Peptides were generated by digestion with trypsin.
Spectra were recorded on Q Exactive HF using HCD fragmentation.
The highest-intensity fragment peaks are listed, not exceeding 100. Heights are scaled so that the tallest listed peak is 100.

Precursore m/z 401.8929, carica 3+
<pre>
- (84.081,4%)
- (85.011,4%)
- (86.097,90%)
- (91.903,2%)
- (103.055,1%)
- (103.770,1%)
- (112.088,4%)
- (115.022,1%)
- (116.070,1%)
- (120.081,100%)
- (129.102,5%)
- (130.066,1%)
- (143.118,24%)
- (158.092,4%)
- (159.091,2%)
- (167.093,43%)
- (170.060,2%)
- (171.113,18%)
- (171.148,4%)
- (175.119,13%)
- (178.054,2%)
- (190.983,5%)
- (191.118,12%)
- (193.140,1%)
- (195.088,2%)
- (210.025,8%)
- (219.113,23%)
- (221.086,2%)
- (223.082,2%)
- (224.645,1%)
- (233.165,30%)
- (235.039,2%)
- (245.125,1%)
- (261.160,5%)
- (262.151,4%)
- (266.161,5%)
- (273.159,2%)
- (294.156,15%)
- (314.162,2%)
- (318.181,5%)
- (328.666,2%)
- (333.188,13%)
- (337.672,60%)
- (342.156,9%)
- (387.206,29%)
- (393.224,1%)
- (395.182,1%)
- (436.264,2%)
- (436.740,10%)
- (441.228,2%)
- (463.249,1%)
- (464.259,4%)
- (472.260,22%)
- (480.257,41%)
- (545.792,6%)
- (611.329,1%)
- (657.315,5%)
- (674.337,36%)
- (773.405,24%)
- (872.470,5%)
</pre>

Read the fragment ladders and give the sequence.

Charge 3+ and m/z 401.8929 put the neutral mass of the precursor at 1202.657 Da.

Starting from water plus a proton (19.018), the y series reads from the C-terminus:
y1 175.119: +156.101 = R
y2 262.151: +87.032 = S
y3 333.188: +71.037 = A
y4 480.257: +147.069 = F
y5 674.337: +194.080 = H(+57.02)
y6 773.405: +99.068 = V
y7 872.470: +99.065 = V
The whole peptide (MH+) lies 331.19 above the last y ion, matching an unassigned stretch

Partial sequence: {331.19}VVH[Carbamidomethyl]FASR.

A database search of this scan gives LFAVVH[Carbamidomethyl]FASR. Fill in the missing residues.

Gap 331.19 -> LFA (331.190)
Its calculated mass is 1202.656 Da, and the precursor gives 1202.657.

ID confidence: very likely, 90%
Peak assignments: imm(L/I) = 86.097, imm(R-NH3) = 112.088, imm(F) = 120.081, internal AV-CO = 143.118, y1-NH3 = 158.092, internal AV = 171.113, y1 = 175.119, internal FA-CO = 191.118, internal FA = 219.113, a2 = 233.165, y2-NH3 = 245.125, b2 = 261.160, y2 = 262.151, internal VH[Carbamidomethyl]-CO = 266.161, internal VH[Carbamidomethyl] = 294.156, internal H[Carbamidomethyl]F-CO = 314.162, internal FAV = 318.181, y5-H2O 2+ = 328.666, y3 = 333.188, y5 2+ = 337.672, internal H[Carbamidomethyl]F = 342.156, y6 2+ = 387.206, internal VVH[Carbamidomethyl] = 393.224, y7 2+ = 436.740, internal VH[Carbamidomethyl]F = 441.228, y8-H2O 2+ = 463.249, internal AVVH[Carbamidomethyl] = 464.259, y8 2+ = 472.260, y4 = 480.257, y9 2+ = 545.792, y5-NH3 = 657.315, y5 = 674.337, y6 = 773.405, y7 = 872.470